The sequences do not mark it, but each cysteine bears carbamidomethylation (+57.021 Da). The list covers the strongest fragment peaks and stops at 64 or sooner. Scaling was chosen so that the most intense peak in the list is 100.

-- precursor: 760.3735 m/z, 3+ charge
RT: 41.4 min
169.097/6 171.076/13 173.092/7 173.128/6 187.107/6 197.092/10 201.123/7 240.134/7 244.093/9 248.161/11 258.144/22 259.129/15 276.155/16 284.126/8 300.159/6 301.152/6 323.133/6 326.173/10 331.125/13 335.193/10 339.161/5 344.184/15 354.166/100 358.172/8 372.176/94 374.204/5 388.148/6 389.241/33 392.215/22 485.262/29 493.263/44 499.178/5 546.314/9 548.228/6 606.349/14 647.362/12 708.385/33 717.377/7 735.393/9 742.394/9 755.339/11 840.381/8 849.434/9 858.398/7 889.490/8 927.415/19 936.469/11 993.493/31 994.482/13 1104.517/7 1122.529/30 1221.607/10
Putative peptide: TAQGAGSADVSLVEGSNEITGSTK
Confidence: very strong
Modified residues: none | Formula: C92H155N27O40 | Calculated mass: 2278.0925 Da | Precursor mass error: +2.7 ppm | Share of listed intensity explained: 40% | Bond coverage: 15 of 23 | Measured neutral mass: 2278.099 Da
Annotated peaks: 493.26 -> y5, 993.49 -> y10, 1122.53 -> y11, 392.22 -> y4, 927.42 -> b11-H2O, 344.18 -> internal EIT, 606.35 -> y6, 331.13 -> internal SNE, 248.16 -> y2, 936.47 -> y9, 326.17 -> internal EIT-H2O, 335.19 -> y3, 1221.61 -> y12, 735.39 -> y7, 849.43 -> y8, 840.38 -> b10-H2O, 358.17 -> b4, 284.13 -> b3-NH3, 1104.52 -> y11-H2O, 717.38 -> y7-H2O, 173.09 -> b2, 858.40 -> b10, 301.15 -> b3, 388.15 -> internal EGSN, 374.20 -> y4-H2O

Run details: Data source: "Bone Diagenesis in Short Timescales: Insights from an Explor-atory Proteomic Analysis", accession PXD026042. The sample under study is from Rattus rattus. Recorded for this sample: material: limb bone; extract: acid-insoluble guanidine hydrochloride extract. The protein sample was treated with trypsin for digestion. Instrument for these spectra: Q Exactive HF.